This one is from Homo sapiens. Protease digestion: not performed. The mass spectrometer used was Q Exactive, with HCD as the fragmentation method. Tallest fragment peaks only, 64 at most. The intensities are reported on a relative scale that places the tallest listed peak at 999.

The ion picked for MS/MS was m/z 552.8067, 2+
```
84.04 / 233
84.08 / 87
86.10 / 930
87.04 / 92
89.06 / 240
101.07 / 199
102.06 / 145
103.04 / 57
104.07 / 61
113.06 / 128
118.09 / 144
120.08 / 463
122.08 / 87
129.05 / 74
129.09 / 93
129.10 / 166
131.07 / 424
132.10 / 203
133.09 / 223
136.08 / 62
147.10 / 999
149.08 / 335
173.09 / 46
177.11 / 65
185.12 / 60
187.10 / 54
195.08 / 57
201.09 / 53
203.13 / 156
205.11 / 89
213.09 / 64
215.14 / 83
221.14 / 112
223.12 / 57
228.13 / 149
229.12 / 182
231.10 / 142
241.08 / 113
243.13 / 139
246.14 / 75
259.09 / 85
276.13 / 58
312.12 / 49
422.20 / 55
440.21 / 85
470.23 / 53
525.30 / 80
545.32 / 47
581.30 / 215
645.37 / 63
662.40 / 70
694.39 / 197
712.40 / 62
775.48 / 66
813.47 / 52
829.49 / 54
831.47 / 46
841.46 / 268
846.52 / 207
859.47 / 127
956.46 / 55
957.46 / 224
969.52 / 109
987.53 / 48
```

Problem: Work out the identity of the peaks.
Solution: 84.04 -> immonium E-H2O, 86.10 -> immonium L/I, 101.07 -> immonium Q, 102.06 -> a1+, 118.09 -> y1+, 120.08 -> immonium F, 173.09 -> int(EA-CO), 201.09 -> int(EA), 228.13 -> y2-H2O+, 229.12 -> y2-NH3+, 231.10 -> a2+, 241.08 -> b2-H2O+, 246.14 -> y2+, 259.09 -> b2+, 276.13 -> int(FQ), 312.12 -> b3-H2O+, 545.32 -> int(RLFQ), 581.30 -> b5-H2O+, 645.37 -> y5-NH3+, 662.40 -> y5+, 694.39 -> b6-H2O+, 712.40 -> b6+, 775.48 -> y6+, 829.49 -> y7-NH3+, 831.47 -> a7+, 841.46 -> b7-H2O+, 846.52 -> y7+, 859.47 -> b7+, 969.52 -> b8-H2O+, 987.53 -> b8+

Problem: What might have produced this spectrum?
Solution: EEALRLFQV (0.99)

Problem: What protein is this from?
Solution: DNA replication licensing factor MCM5 (MCM5, P33992), residues 638 to 646.

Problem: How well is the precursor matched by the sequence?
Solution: With a calculated m/z of 552.8060, the error comes to +1.2 ppm.